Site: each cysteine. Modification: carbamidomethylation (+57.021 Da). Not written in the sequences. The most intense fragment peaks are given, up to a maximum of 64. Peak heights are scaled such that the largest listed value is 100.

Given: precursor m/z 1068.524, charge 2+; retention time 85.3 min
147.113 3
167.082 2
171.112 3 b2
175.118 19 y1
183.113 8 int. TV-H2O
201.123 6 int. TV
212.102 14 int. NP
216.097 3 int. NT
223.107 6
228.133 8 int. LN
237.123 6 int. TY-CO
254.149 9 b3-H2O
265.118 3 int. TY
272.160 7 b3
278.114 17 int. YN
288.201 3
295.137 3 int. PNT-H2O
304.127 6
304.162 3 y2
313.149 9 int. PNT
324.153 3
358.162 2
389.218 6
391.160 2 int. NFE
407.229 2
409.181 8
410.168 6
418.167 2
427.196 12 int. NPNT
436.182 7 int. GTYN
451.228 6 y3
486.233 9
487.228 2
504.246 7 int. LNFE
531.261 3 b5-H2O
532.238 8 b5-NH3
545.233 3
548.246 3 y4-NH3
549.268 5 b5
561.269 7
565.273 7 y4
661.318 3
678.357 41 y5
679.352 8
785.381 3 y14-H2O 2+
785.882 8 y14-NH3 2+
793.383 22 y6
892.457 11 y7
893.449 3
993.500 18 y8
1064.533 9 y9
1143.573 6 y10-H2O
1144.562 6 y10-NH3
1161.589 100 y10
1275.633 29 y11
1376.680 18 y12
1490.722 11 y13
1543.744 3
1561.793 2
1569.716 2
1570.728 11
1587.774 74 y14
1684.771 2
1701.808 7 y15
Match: IGTYNPNTNPATVDLNFER (prob. 99%)
Explained intensity: 83% | Bonds covered: 17 of 18 | Stretches of unproven order: I1-G2

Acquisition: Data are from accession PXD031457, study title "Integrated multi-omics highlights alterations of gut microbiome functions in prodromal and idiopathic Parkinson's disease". The proteins underwent trypsin digestion. Instrument of acquisition: Q Exactive HF.